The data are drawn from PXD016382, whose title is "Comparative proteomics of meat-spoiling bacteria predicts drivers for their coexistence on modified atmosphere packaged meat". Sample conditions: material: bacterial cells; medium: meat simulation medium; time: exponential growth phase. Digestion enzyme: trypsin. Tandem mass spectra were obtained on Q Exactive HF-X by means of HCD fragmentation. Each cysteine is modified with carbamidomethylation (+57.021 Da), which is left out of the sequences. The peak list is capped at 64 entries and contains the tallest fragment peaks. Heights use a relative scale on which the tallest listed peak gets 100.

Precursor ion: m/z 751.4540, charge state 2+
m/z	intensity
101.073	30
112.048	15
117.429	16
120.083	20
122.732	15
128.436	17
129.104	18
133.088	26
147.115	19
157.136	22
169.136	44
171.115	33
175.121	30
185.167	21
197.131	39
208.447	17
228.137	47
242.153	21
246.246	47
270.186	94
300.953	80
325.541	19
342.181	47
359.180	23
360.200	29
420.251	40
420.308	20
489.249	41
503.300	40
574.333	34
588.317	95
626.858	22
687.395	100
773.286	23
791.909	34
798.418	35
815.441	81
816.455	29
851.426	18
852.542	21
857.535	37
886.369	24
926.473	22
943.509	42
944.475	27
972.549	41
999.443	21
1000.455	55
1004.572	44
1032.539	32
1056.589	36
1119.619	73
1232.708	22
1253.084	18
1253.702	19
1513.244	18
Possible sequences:
* GIVIFDGLLASLQR [99%]
Mods: none | Chemical formula: C69H116N18O19 | Theoretical neutral mass: 1500.8664 Da | Precursor error: +18.0 ppm | Explained intensity: 25% | Cleavages seen: 8 of 13 | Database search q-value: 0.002 | Species: Brochothrix thermosphacta | Neutral mass: 1500.893 Da | Peptide ends: one end was not made by the enzyme | Order not fixed by the main ion series: G1-I2, G7-L9, S11-Q13
Fragment assignments:
101.073	30	imm Q
112.048	15	unknown
117.429	16	unknown
120.083	20	imm F
122.732	15	unknown
128.436	17	unknown
129.104	18	unknown
133.088	26	unknown
147.115	19	unknown
157.136	22	unknown
169.136	44	unknown
171.115	33	b2
175.121	30	y1
185.167	21	unknown
197.131	39	unknown
208.447	17	unknown
228.137	47	unknown
242.153	21	unknown
246.246	47	unknown
270.186	94	b3
300.953	80	unknown
325.541	19	unknown
342.181	47	unknown
359.180	23	unknown
360.200	29	unknown
420.251	40	y8-H2O²⁺
420.308	20	unknown
489.249	41	unknown
503.300	40	y4
574.333	34	y5
588.317	95	unknown
626.858	22	unknown
687.395	100	unknown
773.286	23	unknown
791.909	34	unknown
798.418	35	unknown
815.441	81	unknown
816.455	29	unknown
851.426	18	unknown
852.542	21	unknown
857.535	37	y8
886.369	24	unknown
926.473	22	unknown
943.509	42	unknown
944.475	27	unknown
972.549	41	y9
999.443	21	unknown
1000.455	55	unknown
1004.572	44	unknown
1032.539	32	unknown
1056.589	36	unknown
1119.619	73	y10
1232.708	22	y11
1253.084	18	unknown
1253.702	19	unknown
1513.244	18	unknown